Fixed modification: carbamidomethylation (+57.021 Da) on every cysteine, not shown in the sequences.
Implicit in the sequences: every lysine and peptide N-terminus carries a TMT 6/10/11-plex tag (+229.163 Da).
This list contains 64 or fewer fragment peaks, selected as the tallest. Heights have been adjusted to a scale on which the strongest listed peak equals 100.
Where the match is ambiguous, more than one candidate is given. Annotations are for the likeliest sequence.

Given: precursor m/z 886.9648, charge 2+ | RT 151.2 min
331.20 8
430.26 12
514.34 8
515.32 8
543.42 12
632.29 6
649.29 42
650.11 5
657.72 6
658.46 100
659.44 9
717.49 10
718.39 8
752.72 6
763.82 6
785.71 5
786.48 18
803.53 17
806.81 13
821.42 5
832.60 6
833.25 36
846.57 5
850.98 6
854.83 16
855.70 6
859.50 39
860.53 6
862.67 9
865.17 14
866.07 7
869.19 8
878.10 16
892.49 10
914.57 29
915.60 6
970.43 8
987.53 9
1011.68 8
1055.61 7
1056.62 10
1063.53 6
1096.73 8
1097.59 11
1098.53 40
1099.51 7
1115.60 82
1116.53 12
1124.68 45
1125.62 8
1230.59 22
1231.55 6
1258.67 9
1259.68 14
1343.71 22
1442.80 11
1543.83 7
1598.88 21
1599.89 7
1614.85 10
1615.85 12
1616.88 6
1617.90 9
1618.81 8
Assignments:
649.29,y_5
859.50,y_7
987.53,y_8
1115.60,y_9
1230.59,y_10
1343.71,y_11
1442.80,y_12
331.20,b_1
543.42,b_3
658.46,b_4
786.48,b_5
914.57,b_6
1011.68,b_7
1124.68,b_8
1598.88,b_12
632.29,y_5-NH3
970.43,y_8-NH3
1097.59,y_9-H2O
1098.53,y_9-NH3
515.32,a_3
1096.73,a_8
430.26,b_2 or y_7 2+
878.10,parent-H2O 2+
650.11,y_5 isotope
659.44,b_4 isotope
860.53,y_7 isotope
915.60,b_6 isotope
1099.51,y_9-NH3 isotope
1116.53,y_9 isotope
1125.62,b_8 isotope
1231.55,y_10 isotope
1599.89,b_12 isotope
ID: TVLDQQPIPMMDR [very high, 99%]
PTMs: only the fixed ones | Monoisotopic mass: 1771.9164 Da | Mass error: -0.7 ppm | Matched intensity: 68% | Backbone bonds with an ion: 9 of 12 | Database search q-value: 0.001 | Protein match: Rod cGMP-specific 3',5'-cyclic phosphodiesterase subunit beta (Pde6b, P23440) | Position in protein: 749-761

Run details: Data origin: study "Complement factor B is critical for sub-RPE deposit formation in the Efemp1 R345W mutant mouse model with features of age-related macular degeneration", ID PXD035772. Biological source: Mus musculus. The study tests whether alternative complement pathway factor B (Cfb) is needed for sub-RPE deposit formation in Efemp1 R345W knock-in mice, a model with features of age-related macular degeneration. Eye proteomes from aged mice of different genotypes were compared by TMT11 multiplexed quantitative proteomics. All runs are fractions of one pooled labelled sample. The protease here was trypsin. MS/MS on Orbitrap Fusion Lumos, fragmentation by CID. MS2 resolution: low (0.5 m/z tolerance).